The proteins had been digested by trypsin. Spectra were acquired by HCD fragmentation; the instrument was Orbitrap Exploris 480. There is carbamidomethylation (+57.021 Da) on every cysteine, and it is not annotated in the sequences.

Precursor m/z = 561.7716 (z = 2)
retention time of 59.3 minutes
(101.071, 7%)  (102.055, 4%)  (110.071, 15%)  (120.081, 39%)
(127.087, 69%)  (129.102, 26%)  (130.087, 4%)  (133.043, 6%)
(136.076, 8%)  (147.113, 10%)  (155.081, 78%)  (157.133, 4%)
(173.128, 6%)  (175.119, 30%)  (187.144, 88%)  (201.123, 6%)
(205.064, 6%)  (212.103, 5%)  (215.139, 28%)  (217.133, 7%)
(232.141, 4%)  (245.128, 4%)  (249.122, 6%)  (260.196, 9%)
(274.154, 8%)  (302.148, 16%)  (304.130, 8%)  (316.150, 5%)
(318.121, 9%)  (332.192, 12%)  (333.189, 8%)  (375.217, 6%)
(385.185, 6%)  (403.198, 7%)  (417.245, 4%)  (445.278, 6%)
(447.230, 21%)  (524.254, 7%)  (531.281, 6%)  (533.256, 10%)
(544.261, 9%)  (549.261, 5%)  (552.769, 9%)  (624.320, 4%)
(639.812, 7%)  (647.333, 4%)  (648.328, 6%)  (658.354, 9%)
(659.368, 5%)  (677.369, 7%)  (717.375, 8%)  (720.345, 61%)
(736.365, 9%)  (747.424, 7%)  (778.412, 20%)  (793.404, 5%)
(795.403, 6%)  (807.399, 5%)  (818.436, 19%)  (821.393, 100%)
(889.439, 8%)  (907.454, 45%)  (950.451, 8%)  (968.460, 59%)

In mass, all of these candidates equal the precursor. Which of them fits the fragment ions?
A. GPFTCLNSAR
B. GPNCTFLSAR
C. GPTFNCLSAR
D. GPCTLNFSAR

A. Ion matches (b and y): 10 for A, 5 for B, 7 for C and 5 for D.

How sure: confident, 99%
Peak assignments: y1 175.119, y3 333.189, y4 447.230, y6 720.345, y7 821.393, y8 968.460, y9^2 533.256, b2 155.081, b3 302.148, b4 403.198, y8-18 950.451, y9-18^2 524.254, b4-18 385.185, a2 127.087, a3 274.154, p-18^2 552.769, internal PF-28 217.133, internal PF 245.128, internal FT 249.122, imm F 120.081, imm C(cam) 133.043
Probable co-eluting peptide: TLETTMIGQK (2+, m/z 561.30): y1 147.113, b2 215.139, y3 332.192, y4 445.278, y7 778.412, y8 907.454